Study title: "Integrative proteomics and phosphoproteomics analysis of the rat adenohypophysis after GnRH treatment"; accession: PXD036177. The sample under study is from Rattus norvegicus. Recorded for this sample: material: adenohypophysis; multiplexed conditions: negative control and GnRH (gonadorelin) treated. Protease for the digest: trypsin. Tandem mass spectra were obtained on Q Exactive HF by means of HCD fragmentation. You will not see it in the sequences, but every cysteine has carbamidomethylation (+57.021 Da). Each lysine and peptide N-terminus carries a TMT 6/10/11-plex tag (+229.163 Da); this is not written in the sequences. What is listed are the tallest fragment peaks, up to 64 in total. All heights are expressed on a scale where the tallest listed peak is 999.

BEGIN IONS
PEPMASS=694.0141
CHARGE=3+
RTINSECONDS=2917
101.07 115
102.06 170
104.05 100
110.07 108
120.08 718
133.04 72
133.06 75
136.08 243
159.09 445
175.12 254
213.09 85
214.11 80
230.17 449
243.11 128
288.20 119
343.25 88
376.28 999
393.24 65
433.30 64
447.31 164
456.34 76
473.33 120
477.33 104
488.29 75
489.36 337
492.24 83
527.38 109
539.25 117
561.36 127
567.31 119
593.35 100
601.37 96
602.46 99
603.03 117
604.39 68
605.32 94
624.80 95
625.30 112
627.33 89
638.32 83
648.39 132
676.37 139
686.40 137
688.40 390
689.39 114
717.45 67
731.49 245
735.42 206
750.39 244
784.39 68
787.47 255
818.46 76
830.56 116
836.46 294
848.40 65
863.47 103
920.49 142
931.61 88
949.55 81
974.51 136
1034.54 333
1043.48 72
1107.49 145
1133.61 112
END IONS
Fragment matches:
ion	m/z
y1 +R	175.12
y2 +L	288.20
y4 +AE	488.29
y5 +L	601.37
y6 +S	688.40
y7 +V	787.47
b2 +M[Oxidation]D	492.24
b3 +L	605.32
b6 +AGD	848.40
b9 +SDG	1107.49
b9-CH4SO	1043.48
immonium E	102.06
immonium M	104.05
immonium W	159.09
tag ion	230.17
First choice: M[Oxidation]DLAGDSDGWVSLAELR
Certainty: very strong, 99%
Modified residues: oxidation on M1
Formula: C86[13C]4H143N22[15N]O31S
Theoretical neutral mass: 2079.0146 Da
Precursor error: +2.8 ppm
Backbone bonds with an ion: 10 of 16
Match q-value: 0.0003
Residues whose order the peaks leave open: M1-D2, A4-D6, S7-G9, A14-E15